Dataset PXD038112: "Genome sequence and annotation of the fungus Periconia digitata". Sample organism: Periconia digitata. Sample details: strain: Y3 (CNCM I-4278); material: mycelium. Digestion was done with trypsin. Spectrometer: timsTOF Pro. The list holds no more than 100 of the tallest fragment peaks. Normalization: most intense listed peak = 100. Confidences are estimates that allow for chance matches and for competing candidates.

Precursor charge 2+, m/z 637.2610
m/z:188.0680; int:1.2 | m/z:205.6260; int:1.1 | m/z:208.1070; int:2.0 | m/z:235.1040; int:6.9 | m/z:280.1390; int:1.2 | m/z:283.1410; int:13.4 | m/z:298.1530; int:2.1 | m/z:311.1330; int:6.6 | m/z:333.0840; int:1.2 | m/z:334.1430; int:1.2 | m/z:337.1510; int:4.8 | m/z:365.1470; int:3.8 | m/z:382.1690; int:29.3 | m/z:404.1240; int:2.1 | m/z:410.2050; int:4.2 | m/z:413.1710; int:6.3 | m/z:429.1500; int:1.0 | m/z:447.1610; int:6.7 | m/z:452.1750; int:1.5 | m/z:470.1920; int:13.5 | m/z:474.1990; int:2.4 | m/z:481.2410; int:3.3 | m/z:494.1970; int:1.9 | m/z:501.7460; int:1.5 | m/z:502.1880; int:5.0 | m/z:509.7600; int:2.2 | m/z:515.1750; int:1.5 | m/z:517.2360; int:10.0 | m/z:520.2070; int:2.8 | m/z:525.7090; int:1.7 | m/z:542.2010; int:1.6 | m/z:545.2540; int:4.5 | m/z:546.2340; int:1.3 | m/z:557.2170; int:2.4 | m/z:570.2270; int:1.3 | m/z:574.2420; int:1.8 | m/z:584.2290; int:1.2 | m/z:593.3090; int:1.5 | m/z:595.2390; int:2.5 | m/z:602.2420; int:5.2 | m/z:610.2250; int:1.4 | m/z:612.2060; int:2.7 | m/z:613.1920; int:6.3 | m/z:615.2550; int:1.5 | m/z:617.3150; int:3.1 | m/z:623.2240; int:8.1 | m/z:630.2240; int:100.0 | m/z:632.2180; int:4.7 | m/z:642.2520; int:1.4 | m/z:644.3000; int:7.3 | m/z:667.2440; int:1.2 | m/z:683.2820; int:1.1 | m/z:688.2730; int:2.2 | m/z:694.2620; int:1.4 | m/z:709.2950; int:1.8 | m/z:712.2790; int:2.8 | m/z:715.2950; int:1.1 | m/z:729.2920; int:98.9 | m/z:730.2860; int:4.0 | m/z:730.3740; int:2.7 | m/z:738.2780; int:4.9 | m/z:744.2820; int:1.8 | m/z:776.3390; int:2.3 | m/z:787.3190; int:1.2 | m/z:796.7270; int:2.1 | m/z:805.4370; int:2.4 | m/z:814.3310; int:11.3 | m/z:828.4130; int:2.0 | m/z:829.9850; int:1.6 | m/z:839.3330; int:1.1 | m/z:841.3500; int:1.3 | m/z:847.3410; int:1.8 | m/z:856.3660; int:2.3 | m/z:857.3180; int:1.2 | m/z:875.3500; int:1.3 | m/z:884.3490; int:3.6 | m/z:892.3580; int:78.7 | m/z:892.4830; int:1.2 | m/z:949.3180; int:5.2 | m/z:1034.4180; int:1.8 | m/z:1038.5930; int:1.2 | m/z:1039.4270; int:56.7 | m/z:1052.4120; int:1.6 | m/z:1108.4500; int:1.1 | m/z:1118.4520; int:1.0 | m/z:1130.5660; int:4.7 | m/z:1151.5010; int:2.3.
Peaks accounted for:
mz,ion
235.1040,b2
280.1390,y3-H2O
283.1410,YF-CO internal
298.1530,y3
311.1330,YF internal
333.0840,C[Carbamidomethyl]GD internal
365.1470,y7^2
382.1690,b3
410.2050,FYV internal
413.1710,y4
452.1750,y5-H2O
470.1920,y5
474.1990,YFY internal
520.2070,y9^2
612.2060,y6-H2O
630.2240,y6
644.3000,b5
729.2920,y7
892.3580,y8
1039.4270,y9
1118.4520,b10
Top hit: AYFYVC[Carbamidomethyl]GDAAH
Conf.: 99%
Not ruled out: none in contention
Mods: carbamidomethylation on C6; Calculated mass: 1272.5234 Da; Explained intensity: 71%; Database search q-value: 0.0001; Protein match: NADPH--cytochrome P450 reductase (cprA, A0A9W4XST6); Residues: 643-653; Neutral mass: 1272.507 Da; Stretches of unproven order: A1-Y2